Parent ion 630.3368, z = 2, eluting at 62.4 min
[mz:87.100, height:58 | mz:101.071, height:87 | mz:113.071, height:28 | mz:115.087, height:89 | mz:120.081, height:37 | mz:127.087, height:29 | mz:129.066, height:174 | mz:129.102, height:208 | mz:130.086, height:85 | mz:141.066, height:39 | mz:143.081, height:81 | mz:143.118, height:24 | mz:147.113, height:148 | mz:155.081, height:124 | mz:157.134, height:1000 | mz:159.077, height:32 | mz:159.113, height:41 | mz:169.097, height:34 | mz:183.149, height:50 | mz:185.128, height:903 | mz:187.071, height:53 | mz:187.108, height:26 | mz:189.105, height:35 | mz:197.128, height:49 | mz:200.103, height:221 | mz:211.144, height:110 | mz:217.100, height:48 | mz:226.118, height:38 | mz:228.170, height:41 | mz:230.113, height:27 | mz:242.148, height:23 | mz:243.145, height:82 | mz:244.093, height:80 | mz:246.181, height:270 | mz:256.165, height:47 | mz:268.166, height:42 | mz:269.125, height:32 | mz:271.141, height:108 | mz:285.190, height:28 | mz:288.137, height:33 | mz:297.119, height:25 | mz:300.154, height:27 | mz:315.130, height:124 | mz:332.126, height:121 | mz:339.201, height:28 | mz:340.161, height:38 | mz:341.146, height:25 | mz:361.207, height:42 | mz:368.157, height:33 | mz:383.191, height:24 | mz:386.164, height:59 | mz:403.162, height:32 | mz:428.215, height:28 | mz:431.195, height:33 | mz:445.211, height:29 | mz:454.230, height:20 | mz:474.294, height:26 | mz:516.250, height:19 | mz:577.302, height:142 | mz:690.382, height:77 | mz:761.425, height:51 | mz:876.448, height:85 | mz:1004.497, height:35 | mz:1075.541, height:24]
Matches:
* IAAGADAICLDVK [99%]
Calculated mass: 1258.6591 Da
Precursor error: -0.1 ppm
Share of listed intensity explained: 79%
Protein match: Pyrimidine-nucleoside phosphorylase (pdp, A0A0B6ADV4)
Position in protein: 189-201
Taxon: Priestia megaterium
Residues whose order the peaks leave open: I1-A2, G4-A5
Peak labels: 157.134 [a2]; 185.128 [b2]; 246.181 [y2]; 200.103 [internal-AAG]; 129.102 [y1-H2O]; 129.066 [internal-AG]; 147.113 [y1]; 577.302 [y5]; 315.130 [internal-AGAD]; 332.126 [internal-CLD]; 271.141 [internal-AAGA]; 115.087 [internal-AA-CO]; 101.071 [internal-AG-CO]; 130.086 [y1-NH3]; 876.448 [y8]; 143.081 [internal-AA]; 244.093 [internal-GAD]; 690.382 [y6]; 187.071 [internal-AD]; 761.425 [y7]; 217.100 [internal-IC]; 256.165 [b3]; 361.207 [y3]; 228.170 [a3]; 1004.497 [y10]; 189.105 [internal-IC-CO]; 288.137 [internal-AIC]; 431.195 [internal-CLDV]; 159.077 [internal-AD-CO]; 403.162 [internal-DAIC]; 445.211 [internal-ICLD]; 300.154 [internal-DAI]; 474.294 [y4]; 1075.541 [y11]

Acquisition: organism=Priestia megaterium NBRC 15308 = ATCC 14581. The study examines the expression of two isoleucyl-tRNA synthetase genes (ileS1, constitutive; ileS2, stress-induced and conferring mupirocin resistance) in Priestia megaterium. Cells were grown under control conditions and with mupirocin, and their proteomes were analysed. Conditions of this sample: strain: NBRC 15308 (ATCC 14581). Peptides were generated by digestion with trypsin. Mass spectrometer: Q Exactive.